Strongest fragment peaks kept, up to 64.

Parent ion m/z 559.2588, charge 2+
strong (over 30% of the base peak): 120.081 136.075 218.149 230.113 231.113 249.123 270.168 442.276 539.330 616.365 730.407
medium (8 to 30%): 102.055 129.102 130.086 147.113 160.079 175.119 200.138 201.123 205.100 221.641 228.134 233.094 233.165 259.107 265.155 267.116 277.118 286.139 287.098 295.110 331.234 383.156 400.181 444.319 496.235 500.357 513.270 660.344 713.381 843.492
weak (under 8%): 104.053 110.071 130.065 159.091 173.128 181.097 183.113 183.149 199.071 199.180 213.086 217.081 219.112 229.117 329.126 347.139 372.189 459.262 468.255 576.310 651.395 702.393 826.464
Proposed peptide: unidentified

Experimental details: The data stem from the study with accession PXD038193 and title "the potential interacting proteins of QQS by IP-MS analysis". Sample source (organism): Arabidopsis thaliana. Recorded for this sample: material: anthers; time: flower stage 12-15; genotype: wild type; extract: anti-FLAG immunoprecipitation. The proteins underwent trypsin digestion. Instrument: LTQ; fragmentation: HCD.